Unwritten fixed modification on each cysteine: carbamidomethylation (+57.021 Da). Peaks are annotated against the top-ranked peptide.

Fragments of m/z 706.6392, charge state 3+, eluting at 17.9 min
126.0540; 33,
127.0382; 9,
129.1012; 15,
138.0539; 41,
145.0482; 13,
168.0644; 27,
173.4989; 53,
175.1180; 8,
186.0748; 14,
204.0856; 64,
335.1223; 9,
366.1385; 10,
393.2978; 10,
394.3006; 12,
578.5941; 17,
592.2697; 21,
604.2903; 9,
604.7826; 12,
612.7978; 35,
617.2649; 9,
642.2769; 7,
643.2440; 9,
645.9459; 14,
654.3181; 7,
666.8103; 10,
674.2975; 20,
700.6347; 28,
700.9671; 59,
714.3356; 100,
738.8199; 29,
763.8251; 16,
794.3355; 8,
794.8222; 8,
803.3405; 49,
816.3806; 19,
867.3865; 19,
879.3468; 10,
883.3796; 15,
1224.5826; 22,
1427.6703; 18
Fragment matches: 175.1180 is y1 | 592.2697 is y5 | 642.2769 is b6 | 645.9459 is y17+++ | 674.2975 is y12++ | 700.6347 is p-H2O+++ | 700.9671 is p-NH3+++ | 738.8199 is y13++ | 763.8251 is b14++ | 794.3355 is y14-H2O++ | 794.8222 is y14-NH3++ | 803.3405 is y14++ | 867.3865 is y15++ | 879.3468 is y8
Proposed peptide: (pyro)-QASDKEERPSQGDDSENSR [fairly confident, 90%]
Modified residues: cyclisation to pyroglutamate on the N-terminus
Formula: C81H128N28O39
Monoisotopic mass: 2116.8893 Da
Share of listed intensity explained: 33%
Backbone bonds with an ion: 8 of 18
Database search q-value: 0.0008
Source protein: Afadin (Afdn, Q9QZQ1)
Protein positions: 179-197
Observed mass: 2116.896 Da

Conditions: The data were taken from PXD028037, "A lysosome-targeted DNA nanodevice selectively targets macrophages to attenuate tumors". Organism: Mus musculus. The peptides come from proteins digested with trypsin. The fragmentation method was HCD, and the measurements were made on Orbitrap Fusion Lumos.